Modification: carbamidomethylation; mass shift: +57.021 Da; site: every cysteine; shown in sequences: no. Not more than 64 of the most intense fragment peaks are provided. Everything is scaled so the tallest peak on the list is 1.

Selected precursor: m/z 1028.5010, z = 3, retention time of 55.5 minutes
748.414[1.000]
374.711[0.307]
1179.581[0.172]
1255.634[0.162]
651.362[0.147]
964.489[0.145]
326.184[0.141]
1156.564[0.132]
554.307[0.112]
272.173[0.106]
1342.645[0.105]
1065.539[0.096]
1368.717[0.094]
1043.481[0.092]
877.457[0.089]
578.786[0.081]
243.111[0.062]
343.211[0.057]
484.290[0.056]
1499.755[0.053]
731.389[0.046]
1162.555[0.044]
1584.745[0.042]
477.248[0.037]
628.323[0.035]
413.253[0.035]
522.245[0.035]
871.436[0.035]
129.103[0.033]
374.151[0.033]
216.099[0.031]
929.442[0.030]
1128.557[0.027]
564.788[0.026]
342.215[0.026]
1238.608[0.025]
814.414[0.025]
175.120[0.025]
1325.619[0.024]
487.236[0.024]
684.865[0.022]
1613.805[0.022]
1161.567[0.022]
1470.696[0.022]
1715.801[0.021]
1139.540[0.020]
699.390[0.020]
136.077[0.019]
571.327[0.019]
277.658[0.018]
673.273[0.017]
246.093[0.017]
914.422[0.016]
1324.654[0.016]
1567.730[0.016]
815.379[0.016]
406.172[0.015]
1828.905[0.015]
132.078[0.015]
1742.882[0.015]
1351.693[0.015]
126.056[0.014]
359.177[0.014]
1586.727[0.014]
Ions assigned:
- Imm-Y, 136.077
- y1, 175.120
- int SQ, 216.099
- int NQ, 243.111
- int MN, 246.093
- y2, 272.173
- y5++, 277.658
- y6++, 326.184
- b3, 342.215
- y3, 343.211
- int LMN, 359.177
- int MNQ, 374.151
- y7++, 374.711
- int NQY, 406.172
- b4, 413.253
- int PPPNA, 477.248
- b5, 484.290
- int LMNQ, 487.236
- b10++, 522.245
- y5, 554.307
- b6, 571.327
- b11++, 578.786
- b12++, 628.323
- y6, 651.362
- b13++, 684.865
- y7-NH3, 731.389
- y7, 748.414
- b8, 814.414
- b16++, 871.436
- y8, 877.457
- b9, 929.442
- y9, 964.489
- b10, 1043.481
- y10, 1065.539
- b11-NH3, 1139.540
- b11, 1156.564
- y11-H2O, 1161.567
- y11-NH3, 1162.555
- y11, 1179.581
- b12-NH3, 1238.608
- b12, 1255.634
- y12-NH3, 1325.619
- y12, 1342.645
- b13-NH3, 1351.693
- b13, 1368.717
- y13, 1470.696
- b14, 1499.755
- y14-NH3, 1567.730
- y14, 1584.745
- b15, 1613.805
- y15, 1715.801
Assignment: KNVAASQDDNIVLMNQYNTSEPPPNAPR [0.99]
Modified residues: none | Elemental formula: C130H207N39O46S | Theoretical neutral mass: 3082.4778 Da | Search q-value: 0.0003 | Measured neutral mass: 3082.481 Da | Order not fixed by the main ion series: K1-V3, Q7-D8, P24-N25

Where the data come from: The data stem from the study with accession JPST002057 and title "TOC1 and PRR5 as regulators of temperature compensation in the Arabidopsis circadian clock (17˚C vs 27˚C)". The specimen is from Arabidopsis thaliana. Protease used: trypsin. Setup: Orbitrap Exploris 480, HCD.